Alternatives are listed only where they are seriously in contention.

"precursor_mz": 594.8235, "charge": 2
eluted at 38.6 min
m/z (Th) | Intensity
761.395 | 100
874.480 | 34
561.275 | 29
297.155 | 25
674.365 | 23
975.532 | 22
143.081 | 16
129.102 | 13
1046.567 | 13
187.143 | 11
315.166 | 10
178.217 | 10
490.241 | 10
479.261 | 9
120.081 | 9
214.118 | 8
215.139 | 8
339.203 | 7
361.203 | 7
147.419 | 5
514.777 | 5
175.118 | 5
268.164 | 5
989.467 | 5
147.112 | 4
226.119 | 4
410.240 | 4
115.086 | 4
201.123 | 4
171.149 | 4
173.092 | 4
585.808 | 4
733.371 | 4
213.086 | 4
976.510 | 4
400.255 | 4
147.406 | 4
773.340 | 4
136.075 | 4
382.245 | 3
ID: AAATISIAEWR
Confidence: 0.99
Mods: none
Elemental formula: C53H85N15O16
Calculated monoisotopic mass: 1187.6299 Da
Error: +2.2 ppm
Backbone bonds with an ion: 9 of 10
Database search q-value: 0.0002
Precursor neutral mass: 1187.632 Da
Annotated peaks:
y6 761.395
y7 874.480
y4 561.275
b4-18 297.155
y5 674.365
y8 975.532
b2 143.081
y9 1046.567
int(TI-28) 187.143
b4 315.166
y3 490.241
y8-18^2 479.261
b3 214.118
int(TI) 215.139
y2 361.203
y9-18^2 514.777
y1 175.118
b5-18 410.240
a2 115.086
int(IS) 201.123
int(AT) 173.092
p-18^2 585.808

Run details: Recorded for this sample: run type: standard; material: synthetic tryptic peptide pool. Precursors were fragmented using HCD; instrument: Orbitrap Fusion ETD. Material: synthetic peptides.